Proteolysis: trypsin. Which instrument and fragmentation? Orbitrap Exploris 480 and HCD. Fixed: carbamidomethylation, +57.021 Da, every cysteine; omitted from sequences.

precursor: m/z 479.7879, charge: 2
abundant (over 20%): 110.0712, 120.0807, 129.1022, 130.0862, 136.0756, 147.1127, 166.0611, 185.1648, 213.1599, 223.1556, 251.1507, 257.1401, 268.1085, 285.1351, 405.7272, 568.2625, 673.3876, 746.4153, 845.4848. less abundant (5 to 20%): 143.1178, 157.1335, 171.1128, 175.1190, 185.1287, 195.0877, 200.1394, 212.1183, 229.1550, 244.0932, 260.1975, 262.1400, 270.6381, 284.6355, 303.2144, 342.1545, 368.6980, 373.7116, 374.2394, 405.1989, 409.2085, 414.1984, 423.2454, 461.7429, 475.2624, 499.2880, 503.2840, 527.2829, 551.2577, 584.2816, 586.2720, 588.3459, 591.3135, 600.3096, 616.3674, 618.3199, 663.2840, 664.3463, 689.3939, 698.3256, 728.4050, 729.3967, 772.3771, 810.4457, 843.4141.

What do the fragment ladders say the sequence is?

From precursor m/z 479.7879 and charge 2+, the neutral mass comes to 957.561 Da.

Take water plus a proton (19.018) as the start and read the y series from the C-terminus:
y1 147.1127: +128.0949 = K
y2 303.2144: +156.1017 = R
y4 475.2624: +172.0480 = maybe D + G; order not shown
y5 588.3459: +113.0835 = L/I
y6 689.3939: +101.0480 = T
y7 746.4153: +57.0214 = G
y8 845.4848: +99.0695 = V
Intact peptide (MH+) less the final y ion: 113.08 = L/I

Combined: LVGTL{172.0480}RK. These steps give only the mass of each gap. Read L as L or I.

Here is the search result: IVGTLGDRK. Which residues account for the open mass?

172.0480 Da is GD, whose residues add up to 172.048.
The peptide's calculated mass is 957.561 Da.

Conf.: 0.99
Assignments:
- 746.4153: y7+
- 185.1648: a2+
- 129.1022: y1-H2O+
- 147.1127: y1+
- 130.0862: y1-NH3+
- 213.1599: b2+
- 845.4848: y8+
- 475.2624: y4+
- 588.3459: y5+
- 728.4050: y7-H2O+
- 303.2144: y2+
- 423.2454: y8++
- 373.7116: y7++
- 689.3939: y6+